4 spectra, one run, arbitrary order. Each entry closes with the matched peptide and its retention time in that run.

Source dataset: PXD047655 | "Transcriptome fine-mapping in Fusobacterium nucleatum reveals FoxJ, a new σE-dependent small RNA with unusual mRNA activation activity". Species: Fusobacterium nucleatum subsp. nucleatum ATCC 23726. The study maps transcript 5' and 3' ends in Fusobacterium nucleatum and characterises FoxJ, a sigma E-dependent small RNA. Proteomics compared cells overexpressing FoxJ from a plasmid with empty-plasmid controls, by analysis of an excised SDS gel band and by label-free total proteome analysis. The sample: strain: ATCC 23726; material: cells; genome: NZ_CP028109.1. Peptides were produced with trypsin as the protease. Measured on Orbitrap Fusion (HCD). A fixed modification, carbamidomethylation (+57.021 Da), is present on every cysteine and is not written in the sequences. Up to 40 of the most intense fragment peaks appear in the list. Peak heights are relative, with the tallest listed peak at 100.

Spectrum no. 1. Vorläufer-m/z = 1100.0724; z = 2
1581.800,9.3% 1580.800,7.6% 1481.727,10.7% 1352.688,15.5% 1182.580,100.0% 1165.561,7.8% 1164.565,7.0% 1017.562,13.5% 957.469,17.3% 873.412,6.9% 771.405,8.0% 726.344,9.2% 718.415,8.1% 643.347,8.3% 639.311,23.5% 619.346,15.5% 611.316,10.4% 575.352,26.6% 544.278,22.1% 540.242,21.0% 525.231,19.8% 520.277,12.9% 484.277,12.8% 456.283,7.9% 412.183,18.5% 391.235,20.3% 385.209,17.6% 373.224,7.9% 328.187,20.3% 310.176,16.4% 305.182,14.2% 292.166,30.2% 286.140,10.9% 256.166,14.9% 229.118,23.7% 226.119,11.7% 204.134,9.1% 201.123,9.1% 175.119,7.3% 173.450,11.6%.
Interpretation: YKVEVVEGIPQGEQVSFYK (confidence 99%)
Explained peaks:
- int. VE-CO, 201.12
- int. PQ, 226.12
- int. VE, 229.12
- int. VEG, 286.14
- b2, 292.17
- y2, 310.18
- int. VEV, 328.19
- b3-H2O, 373.22
- int. VVEG, 385.21
- b3, 391.24
- int. PQGE, 412.18
- int. KVEV, 456.28
- b4, 520.28
- int. PQGEQ, 540.24
- y4, 544.28
- b5, 619.35
- int. PQGEQV, 639.31
- y5, 643.35
- b6, 718.42
- y6, 771.41
- y8, 957.47
- b9, 1017.56
- y10-H2O, 1164.57
- y10-NH3, 1165.56
- y10, 1182.58
- y12, 1352.69
- y13, 1481.73
- y14, 1580.80
- y14 isotope, 1581.80
RT (min): 85.1

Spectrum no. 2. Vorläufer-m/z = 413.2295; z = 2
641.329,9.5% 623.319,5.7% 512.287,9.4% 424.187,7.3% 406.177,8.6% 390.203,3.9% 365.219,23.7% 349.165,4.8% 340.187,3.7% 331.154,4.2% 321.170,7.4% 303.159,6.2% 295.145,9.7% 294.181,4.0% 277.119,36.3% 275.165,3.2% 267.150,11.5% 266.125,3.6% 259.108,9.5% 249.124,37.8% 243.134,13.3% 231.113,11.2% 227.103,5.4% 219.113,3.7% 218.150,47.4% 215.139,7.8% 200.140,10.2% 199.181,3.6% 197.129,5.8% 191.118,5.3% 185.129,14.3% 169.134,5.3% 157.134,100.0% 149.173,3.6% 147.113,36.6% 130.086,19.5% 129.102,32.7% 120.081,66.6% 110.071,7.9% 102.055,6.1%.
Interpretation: ALEFFAK (confidence 99%)
Explained peaks:
- E immonium, 102.06
- F immonium, 120.08
- y1-H2O, 129.10
- y1-NH3, 130.09
- y1, 147.11
- a2, 157.13
- b2, 185.13
- int. FA-CO, 191.12
- y2-H2O, 200.14
- int. LE-CO, 215.14
- y2, 218.15
- int. FA, 219.11
- int. LE, 243.13
- int. EF-CO, 249.12
- int. EF-H2O, 259.11
- int. FF-CO, 267.15
- int. EF, 277.12
- int. FF, 295.15
- y5++, 321.17
- y3, 365.22
- int. LEF, 390.20
- int. EFF-H2O, 406.18
- int. EFF, 424.19
- y4, 512.29
- y5-H2O, 623.32
- y5, 641.33
RT (min): 79.1

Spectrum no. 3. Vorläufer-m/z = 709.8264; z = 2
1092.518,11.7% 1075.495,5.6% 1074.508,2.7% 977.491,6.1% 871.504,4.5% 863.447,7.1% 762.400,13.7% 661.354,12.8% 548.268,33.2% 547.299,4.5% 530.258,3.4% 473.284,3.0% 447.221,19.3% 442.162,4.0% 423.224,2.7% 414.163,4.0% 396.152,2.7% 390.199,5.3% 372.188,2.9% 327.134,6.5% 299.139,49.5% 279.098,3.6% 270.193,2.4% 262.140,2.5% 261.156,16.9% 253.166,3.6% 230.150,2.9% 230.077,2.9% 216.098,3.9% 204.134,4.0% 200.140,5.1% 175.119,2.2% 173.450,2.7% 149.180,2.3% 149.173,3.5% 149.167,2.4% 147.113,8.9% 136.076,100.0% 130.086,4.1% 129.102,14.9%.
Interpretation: YYDNTTITGEGGK (confidence 99%)
Explained peaks:
- y1-H2O, 129.10
- y1-NH3, 130.09
- Y immonium, 136.08
- y1, 147.11
- y2, 204.13
- int. NT, 216.10
- int. DN, 230.08
- y3, 261.16
- int. YD, 279.10
- a2, 299.14
- b2, 327.13
- y4-H2O, 372.19
- y4, 390.20
- a3, 414.16
- y9-H2O++, 423.22
- b3, 442.16
- y5, 447.22
- y6-H2O, 530.26
- y6, 548.27
- y7, 661.35
- y8, 762.40
- y9, 863.45
- y10, 977.49
- y11-H2O, 1074.51
- y11-NH3, 1075.50
- y11, 1092.52
RT (min): 48.4

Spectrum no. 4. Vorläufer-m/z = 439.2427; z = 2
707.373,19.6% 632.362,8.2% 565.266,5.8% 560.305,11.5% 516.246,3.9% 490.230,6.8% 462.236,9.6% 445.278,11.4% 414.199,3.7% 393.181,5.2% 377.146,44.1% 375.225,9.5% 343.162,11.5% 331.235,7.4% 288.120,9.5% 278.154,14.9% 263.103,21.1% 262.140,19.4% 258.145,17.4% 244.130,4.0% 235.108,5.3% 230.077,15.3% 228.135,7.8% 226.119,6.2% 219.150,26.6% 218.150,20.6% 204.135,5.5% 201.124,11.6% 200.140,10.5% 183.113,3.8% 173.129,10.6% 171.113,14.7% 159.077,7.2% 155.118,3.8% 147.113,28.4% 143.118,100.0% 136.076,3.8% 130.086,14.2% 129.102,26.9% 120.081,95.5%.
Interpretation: AVFDNLAK (confidence 99%)
Explained peaks:
- F immonium, 120.08
- y1-H2O, 129.10
- y1-NH3, 130.09
- a2, 143.12
- y1, 147.11
- b2, 171.11
- y2-H2O, 200.14
- y2-NH3, 201.12
- y2, 218.15
- int. NL, 228.14
- int. DN, 230.08
- int. FD-CO, 235.11
- int. FD, 263.10
- y3, 331.24
- int. DNL, 343.16
- int. FDN, 377.15
- int. DNLA, 414.20
- y4, 445.28
- int. FDNL, 490.23
- y5, 560.31
- y6, 707.37
RT (min): 61.0